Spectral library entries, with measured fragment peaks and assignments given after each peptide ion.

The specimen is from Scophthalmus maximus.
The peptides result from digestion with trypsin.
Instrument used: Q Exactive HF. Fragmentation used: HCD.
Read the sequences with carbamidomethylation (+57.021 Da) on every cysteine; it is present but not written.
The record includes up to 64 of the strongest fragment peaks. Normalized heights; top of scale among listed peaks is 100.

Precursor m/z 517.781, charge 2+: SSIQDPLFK
110.071 13
120.081 8 immonium F
129.066 14
129.102 18 y1-H2O+
130.086 10 y1-NH3+
131.118 5
136.076 3
143.118 6
147.076 36 a2+
147.113 26 y1+
157.061 5 b2-H2O+
173.128 24 internal SI-CO
175.071 31 b2+
175.119 3
183.150 5 internal PL-CO
201.123 8 internal SI
211.144 8 internal PL
220.108 2
225.123 3
242.150 18 internal IQ
244.093 7 internal QD
246.182 5
260.198 3
270.145 30 b3-H2O+
272.125 4
288.157 4 b3+
294.182 26 y2+
305.182 3
324.120 5
326.173 6 internal DPL
343.199 4
357.178 8 internal IQD
358.214 5 internal PLF
365.201 4 y6-H2O++
385.699 6
407.265 5 y3+
409.213 3
430.748 15 y7++
436.222 3
437.204 5
439.253 3
454.232 4 internal IQDP
473.244 4
480.255 3
504.222 3
504.318 100 y4+
505.328 21
508.779 5 precursor-H2O++
512.281 3
581.329 3
601.299 8
619.346 45 y5+
633.328 7
664.375 3
714.389 3
729.392 18 y6-H2O+
730.379 45 y6-NH3+
740.435 4
747.403 98 y6+
763.434 3
770.399 3
860.486 42 y7+
877.506 4
947.532 6
Assignment confidence: 99%

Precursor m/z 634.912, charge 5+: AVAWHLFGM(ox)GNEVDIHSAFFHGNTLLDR
110.071 25 immonium H
120.081 9 immonium F
143.118 100 a2+
159.092 4 immonium W
171.113 33 b2+
175.119 10 y1+
251.150 7 internal HL
395.182 20 internal AWH
463.246 7 y8++
505.590 10 y13+++
506.256 5 b9-H2O++
508.265 10 internal AWHL
543.286 10 y14+++
543.619 13 y14+++ M+1
580.255 6
581.627 5 y15+++
614.985 4
617.361 4 y5+
645.836 4 y11++
655.334 5
657.993 4
670.584 4
670.834 5
682.330 5
682.580 5
686.585 11
686.833 18
687.081 20
689.348 15 y12++
712.360 4
714.684 6 y19+++
731.395 6 y6+
733.101 5
733.355 7
733.604 5
734.865 5
735.114 9
735.361 9
746.611 9
746.854 10
747.365 7
750.862 23
751.112 36
751.362 31
757.875 14 y13++
777.367 4
782.707 6 y21+++
788.428 21 y7+
810.734 6
814.419 8 y14++
814.910 7
831.732 6 y22+++
832.061 11 y22+++ M+1
832.385 9
859.397 4
863.426 4 y15-NH3++
871.939 18 y15++
915.445 5
921.465 7 y16++
921.971 12 y16++ M+1
925.486 7 y8+
985.995 4 y17++
1071.524 4 y19++
1072.534 7
Assignment confidence: 99%

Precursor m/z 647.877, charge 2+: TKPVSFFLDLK
110.071 10
118.402 4
120.081 23 immonium F
129.102 100 y1-H2O+
130.086 4 y1-NH3+
136.075 21
143.118 5
147.113 9 y1+
159.113 6
166.086 11
169.134 13
171.113 5
173.129 8
175.120 7
185.129 4
185.165 5
187.108 5
189.087 4
197.128 10
199.072 6
201.123 8
212.139 8 b2-H2O+
215.140 11
217.082 4
229.118 9
230.150 21 b2+
235.108 7
244.166 7
246.090 6
252.134 4
260.197 11 y2+
267.134 7
280.130 4
298.140 6
341.218 29
427.183 5
449.248 4
469.318 5
533.303 20 y9++
565.758 5
630.286 4
639.421 7
639.847 4
677.345 6
770.456 4
777.400 7
778.390 5
805.426 5
806.414 19
838.395 7
839.414 4
850.922 4
869.475 22 y7+
899.497 5
914.409 5
915.397 4
935.475 8
968.543 7 y8+
1015.017 5
1047.561 4
1048.552 8
1065.600 78 y9+
1095.528 6
1259.562 4
Assignment confidence: 99%

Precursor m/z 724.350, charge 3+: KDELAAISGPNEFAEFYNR
110.072 8
120.081 54 immonium F
129.103 24
130.087 8
136.075 35 immonium Y
147.113 13
157.134 19
159.092 9
175.119 16 y1+
187.143 8
201.124 13 internal IS
212.103 9 internal PN
225.971 14
229.119 9
244.094 8 internal NE
289.163 15 y2+
341.144 9 internal PNE
452.227 24 y3+
467.195 9
485.205 9
486.259 10 b4+
557.293 17 b5+
599.294 53 y4+
613.309 22 b12++
613.798 10
628.330 48 b6+
630.315 8
635.289 10 y10-NH3++
643.790 10 y10++
644.302 12
692.891 10
696.359 8
701.371 15
703.332 8
710.304 8
712.678 8
715.354 10
718.357 10 precursor-H2O+++
728.334 56 y5+
741.409 38 b7+
774.396 11
789.404 8
792.400 16
793.419 16
799.372 100 y6+
803.388 8
828.444 16 b8+
829.432 8
829.915 7
867.461 10 b9-H2O+
885.465 22 b9+
905.471 9
946.447 66 y7+
947.438 22
963.469 8
994.009 10
1036.534 11
1075.490 20 y8+
1096.538 8
1097.539 9
1189.544 11 y9+
1208.610 8
1225.612 15 b12+
1430.650 8 y12+
Assignment confidence: 99%